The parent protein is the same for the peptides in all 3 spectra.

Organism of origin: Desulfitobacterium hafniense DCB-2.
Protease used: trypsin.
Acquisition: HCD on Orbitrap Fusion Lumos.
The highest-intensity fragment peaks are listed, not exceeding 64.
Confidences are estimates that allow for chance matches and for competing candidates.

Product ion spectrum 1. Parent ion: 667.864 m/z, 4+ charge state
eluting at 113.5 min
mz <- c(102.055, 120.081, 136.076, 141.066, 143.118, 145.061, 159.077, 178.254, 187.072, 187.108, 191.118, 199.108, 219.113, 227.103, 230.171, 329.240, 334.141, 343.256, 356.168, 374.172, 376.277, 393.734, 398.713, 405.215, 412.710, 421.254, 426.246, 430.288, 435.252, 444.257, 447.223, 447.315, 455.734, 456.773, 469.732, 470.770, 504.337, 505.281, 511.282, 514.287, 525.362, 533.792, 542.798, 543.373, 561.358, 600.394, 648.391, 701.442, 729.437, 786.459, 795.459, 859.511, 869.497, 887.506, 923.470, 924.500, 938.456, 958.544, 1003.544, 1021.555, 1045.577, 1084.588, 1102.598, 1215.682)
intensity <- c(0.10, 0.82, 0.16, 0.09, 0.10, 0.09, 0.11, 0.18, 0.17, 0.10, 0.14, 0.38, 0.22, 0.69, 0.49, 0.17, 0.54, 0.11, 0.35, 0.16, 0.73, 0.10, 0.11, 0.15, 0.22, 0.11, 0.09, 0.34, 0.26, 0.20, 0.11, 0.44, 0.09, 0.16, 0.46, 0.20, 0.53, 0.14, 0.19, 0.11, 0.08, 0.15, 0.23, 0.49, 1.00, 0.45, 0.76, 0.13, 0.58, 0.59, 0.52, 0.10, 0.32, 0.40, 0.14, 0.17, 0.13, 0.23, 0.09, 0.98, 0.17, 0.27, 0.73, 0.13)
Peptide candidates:
  [+229.1629]-VTIGEGTASGIFADVPEFSGGAK[+229.1629] 99%
Labelled peaks: 102.06 (immonium E), 120.08 (immonium F), 141.07 (internal GT-H2O), 145.06 (internal SG), 159.08 (internal GT), 187.07 (internal GE), 191.12 (internal FA-CO), 199.11 (internal PE-CO), 219.11 (internal FA), 227.10 (internal PE), 230.17 (whole tag), 329.24 (b_1), 334.14 (internal FAD), 374.17 (internal PEF), 376.28 (y_1), 405.22 (internal SGIF), 430.29 (b_2), 447.22 (internal IFAD), 447.32 (y_2), 504.34 (y_3), 511.28 (y_8^2), 525.36 (b_3-H2O), 543.37 (b_3), 561.36 (y_4), 600.39 (b_4), 648.39 (y_5), 701.44 (a_5), 729.44 (b_5), 786.46 (b_6), 795.46 (y_6), 859.51 (a_7), 869.50 (b_7-H2O), 887.51 (b_7), 924.50 (y_7), 958.54 (b_8), 1003.54 (y_8-H2O), 1021.56 (y_8), 1045.58 (b_9), 1084.59 (b_10-H2O), 1102.60 (b_10), 1215.68 (b_11)

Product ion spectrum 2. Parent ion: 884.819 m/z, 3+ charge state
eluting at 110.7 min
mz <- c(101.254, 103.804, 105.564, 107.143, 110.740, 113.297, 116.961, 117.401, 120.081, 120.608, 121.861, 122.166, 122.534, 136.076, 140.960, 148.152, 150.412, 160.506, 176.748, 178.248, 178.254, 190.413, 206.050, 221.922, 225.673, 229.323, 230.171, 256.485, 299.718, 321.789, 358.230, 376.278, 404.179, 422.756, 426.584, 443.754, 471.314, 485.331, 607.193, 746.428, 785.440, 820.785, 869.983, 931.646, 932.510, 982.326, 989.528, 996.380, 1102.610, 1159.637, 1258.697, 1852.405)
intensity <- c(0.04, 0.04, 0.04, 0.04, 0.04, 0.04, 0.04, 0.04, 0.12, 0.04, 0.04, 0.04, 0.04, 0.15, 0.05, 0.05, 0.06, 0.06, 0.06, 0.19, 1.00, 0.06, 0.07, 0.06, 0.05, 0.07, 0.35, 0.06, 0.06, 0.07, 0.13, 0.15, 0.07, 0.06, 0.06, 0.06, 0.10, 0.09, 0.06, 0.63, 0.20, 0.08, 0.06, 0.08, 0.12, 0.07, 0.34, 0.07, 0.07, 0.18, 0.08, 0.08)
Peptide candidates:
  [+229.1629]-QIANEFGLGVYTGVDIPGESK[+229.1629] 99%
Labelled peaks: 120.08 (immonium F), 136.08 (immonium Y), 230.17 (whole tag), 358.23 (b_1), 376.28 (y_1), 471.31 (b_2), 746.43 (y_5), 785.44 (b_5), 932.51 (b_6), 989.53 (b_7), 1102.61 (b_8), 1159.64 (b_9), 1258.70 (b_10)

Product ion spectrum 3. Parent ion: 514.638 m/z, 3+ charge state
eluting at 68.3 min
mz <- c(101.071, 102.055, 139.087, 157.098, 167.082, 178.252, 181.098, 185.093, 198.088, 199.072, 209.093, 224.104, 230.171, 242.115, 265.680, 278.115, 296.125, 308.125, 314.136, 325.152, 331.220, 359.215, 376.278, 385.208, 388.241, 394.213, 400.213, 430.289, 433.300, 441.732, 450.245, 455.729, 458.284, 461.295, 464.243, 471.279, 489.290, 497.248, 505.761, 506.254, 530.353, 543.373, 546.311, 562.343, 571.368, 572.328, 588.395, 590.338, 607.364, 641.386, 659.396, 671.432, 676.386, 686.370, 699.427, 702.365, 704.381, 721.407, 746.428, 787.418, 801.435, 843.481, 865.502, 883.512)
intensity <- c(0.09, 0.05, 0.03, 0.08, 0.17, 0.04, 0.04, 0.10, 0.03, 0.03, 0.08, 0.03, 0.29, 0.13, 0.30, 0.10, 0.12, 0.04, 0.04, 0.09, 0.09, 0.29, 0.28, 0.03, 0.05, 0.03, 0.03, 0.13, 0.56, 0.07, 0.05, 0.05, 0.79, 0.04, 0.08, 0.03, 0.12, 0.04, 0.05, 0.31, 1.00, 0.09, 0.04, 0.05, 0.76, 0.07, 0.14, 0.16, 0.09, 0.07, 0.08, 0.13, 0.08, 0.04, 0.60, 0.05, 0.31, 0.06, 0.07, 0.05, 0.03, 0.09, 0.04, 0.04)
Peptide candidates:
  [+229.1629]-EVIQPSEPGK[+229.1629] 99%
Labelled peaks: 101.07 (immonium Q), 102.06 (immonium E), 157.10 (internal PS-CO), 167.08 (internal PS-H2O), 185.09 (internal PS), 230.17 (whole tag), 265.68 (y_3^2), 296.13 (internal PSE-H2O), 314.14 (internal PSE), 331.22 (a_1), 359.22 (b_1), 376.28 (y_1), 430.29 (a_2), 433.30 (y_2), 458.28 (b_2), 530.35 (y_3), 543.37 (a_3), 571.37 (b_3), 641.39 (y_4-H2O), 659.40 (y_4), 671.43 (a_4), 699.43 (b_4), 746.43 (y_5), 843.48 (y_6), 865.50 (b_6-H2O), 883.51 (b_6)

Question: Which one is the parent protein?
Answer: Penicillin-binding protein 2 (Dhaf_4348, B8FVF1).

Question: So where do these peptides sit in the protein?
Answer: EVIQPSEPGK (252-261), QIANEFGLGVYTGVDIPGESK (435-455), VTIGEGTASGIFADVPEFSGGAK (609-631).

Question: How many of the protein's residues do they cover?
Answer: 8% coverage, from 54 of 697 residues.